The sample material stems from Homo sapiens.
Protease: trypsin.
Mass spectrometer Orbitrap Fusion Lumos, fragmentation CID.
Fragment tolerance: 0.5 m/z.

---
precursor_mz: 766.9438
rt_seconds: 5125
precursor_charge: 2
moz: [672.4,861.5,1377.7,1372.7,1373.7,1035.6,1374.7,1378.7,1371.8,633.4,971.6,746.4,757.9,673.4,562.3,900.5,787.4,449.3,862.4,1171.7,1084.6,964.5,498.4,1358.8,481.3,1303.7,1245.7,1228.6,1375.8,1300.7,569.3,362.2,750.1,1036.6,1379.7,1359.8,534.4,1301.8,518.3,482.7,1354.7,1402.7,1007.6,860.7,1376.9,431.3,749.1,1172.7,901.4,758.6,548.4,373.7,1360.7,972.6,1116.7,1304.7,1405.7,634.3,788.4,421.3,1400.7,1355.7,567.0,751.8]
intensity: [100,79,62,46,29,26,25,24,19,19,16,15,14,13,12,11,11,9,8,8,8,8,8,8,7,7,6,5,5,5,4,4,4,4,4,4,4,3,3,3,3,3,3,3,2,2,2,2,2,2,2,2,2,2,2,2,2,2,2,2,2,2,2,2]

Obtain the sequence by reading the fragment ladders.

From precursor m/z 766.9438 and charge 2+, the neutral mass comes to 1531.873 Da.

The y ions, taken from the C-terminus, build up from water plus a proton (19.018):
y(n) 498.4: +479.4 = residues not identified by this step
y(n) 569.3: +70.9 = A
y(n) 672.4: +103.1 = C
y(n) 787.4: +115.0 = D
y(n) 900.5: +113.1 = L/I
y(n) 971.6: +71.1 = A
y(n) 1084.6: +113.0 = L/I
y(n) 1171.7: +87.1 = S
MH+ - last y ion: 361.2 = G with the terminal +304.21

The b-ion series, read from the N-terminus, with a start of 1.007 (one proton):
b1 362.2: +361.2 = G with the terminal +304.21
b2 449.3: +87.1 = S
b3 562.3: +113.0 = L/I
b4 633.4: +71.1 = A
b5 746.4: +113.0 = L/I
b6 861.5: +115.1 = D
b7 964.5: +103.0 = C
b8 1035.6: +71.1 = A
b10 1245.7: +210.1 = a mass that would fit L/I + P
b11 1358.8: +113.1 = L/I
Going from the last b ion to the whole peptide (MH+ minus water): 156.1 = R

Putting the steps together: [TMTpro]-GSLALDCA[210.1]LR. This is not a full sequence. L = Leu or Ile.

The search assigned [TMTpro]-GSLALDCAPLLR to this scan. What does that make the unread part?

210.1 = PL (calculated 210.137)
Calculated mass 1531.872 Da; observed 1531.873 Da.

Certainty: 99%
What each peak is: 498.4 y4, 569.3 y5, 672.4 y6, 787.4 y7, 900.5 y8, 971.6 y9, 1084.6 y10, 1171.7 y11, 362.2 b1, 449.3 b2, 562.3 b3, 633.4 b4, 746.4 b5, 861.5 b6, 964.5 b7, 1035.6 b8, 1245.7 b10, 1358.8 b11, 481.3 y4-NH3, 431.3 b2-H2O, 421.3 a2, 534.4 a3, 1007.6 a8, 757.9 precursor-H2O 2+, 634.3 b4 M+1, 673.4 y6 M+1, 788.4 y7 M+1, 862.4 b6 M+1, 901.4 y8 M+1, 972.6 y9 M+1, 1036.6 b8 M+1, 1172.7 y11 M+1, 1359.8 b11 M+1